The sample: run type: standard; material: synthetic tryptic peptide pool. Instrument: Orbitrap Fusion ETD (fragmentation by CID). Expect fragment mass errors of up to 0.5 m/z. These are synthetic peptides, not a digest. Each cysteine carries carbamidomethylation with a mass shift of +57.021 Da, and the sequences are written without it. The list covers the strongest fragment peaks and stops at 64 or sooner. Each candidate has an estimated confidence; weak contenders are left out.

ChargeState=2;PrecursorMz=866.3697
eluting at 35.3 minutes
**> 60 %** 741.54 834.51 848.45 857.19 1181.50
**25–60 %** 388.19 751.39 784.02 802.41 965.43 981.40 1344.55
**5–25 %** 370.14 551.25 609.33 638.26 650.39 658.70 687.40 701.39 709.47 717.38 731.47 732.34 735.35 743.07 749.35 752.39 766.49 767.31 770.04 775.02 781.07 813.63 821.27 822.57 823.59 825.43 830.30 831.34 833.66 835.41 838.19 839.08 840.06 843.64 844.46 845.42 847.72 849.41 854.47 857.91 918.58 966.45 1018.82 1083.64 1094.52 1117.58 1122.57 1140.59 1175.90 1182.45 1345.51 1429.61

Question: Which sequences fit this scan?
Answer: SYHYSEVDTSM[Oxidation]LHF
Probability: 0.99
Alternatives: nothing close

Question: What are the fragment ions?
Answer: 370.14 is b3-H2O | 388.19 is b3 | 551.25 is b4 | 638.26 is b5 | 650.39 is y5 | 741.54 is y12++ | 749.35 is b6-H2O | 751.39 is y6 | 752.39 is y6 isotope | 767.31 is b6 | 784.02 is b13++ | 848.45 is b7-H2O | 849.41 is b7-H2O isotope | 857.19 is prec-H2O++ | 965.43 is y8 | 966.45 is y8 isotope | 981.40 is b8 | 1094.52 is y9 | 1181.50 is y10 | 1182.45 is y10 isotope | 1344.55 is y11 | 1345.51 is y11 isotope | 1429.61 is b12